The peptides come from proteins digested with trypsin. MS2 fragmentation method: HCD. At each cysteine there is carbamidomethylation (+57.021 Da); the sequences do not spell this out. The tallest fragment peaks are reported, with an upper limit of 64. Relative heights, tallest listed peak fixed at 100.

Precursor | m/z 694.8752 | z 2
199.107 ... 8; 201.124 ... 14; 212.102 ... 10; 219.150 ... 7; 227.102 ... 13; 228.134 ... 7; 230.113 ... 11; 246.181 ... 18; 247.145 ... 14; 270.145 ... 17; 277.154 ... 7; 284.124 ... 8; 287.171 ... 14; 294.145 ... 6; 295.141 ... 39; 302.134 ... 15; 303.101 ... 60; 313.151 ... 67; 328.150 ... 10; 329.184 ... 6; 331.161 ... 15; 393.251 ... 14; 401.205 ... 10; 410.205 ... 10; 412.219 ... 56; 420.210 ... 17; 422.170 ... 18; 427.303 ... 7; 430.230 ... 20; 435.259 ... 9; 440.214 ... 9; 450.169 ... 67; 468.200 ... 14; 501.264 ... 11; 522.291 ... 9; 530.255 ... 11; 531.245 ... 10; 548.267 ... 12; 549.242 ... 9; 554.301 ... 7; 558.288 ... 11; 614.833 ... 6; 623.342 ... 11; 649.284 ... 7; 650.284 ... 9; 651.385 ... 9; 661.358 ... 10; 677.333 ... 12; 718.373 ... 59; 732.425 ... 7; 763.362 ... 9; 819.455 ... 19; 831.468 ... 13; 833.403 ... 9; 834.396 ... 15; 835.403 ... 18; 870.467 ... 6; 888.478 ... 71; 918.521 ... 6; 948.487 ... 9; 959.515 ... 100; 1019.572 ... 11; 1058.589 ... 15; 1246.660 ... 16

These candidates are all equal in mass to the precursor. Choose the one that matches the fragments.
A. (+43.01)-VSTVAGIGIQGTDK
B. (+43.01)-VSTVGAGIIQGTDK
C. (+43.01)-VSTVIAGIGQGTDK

Answer: A ((+43.01)-VSTVAGIGIQGTDK). Per candidate, the matched b and y ions number 13 for A, 11 for B and 9 for C.

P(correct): 0.99
Peak assignments: 201.124 TV internal | 212.102 b2-H2O | 228.134 VAG internal | 230.113 b2 | 313.151 b3-H2O | 329.184 TVAG internal | 331.161 b3 | 412.219 b4-H2O | 420.210 y4 | 430.230 b4 | 501.264 b5 | 530.255 y5-H2O | 531.245 y5-NH3 | 548.267 y5 | 558.288 b6 | 614.833 y13-H2O 2+ | 661.358 y6 | 718.373 y7 | 870.467 y9-H2O | 888.478 y9 | 959.515 y10 | 1058.589 y11 | 1246.660 y13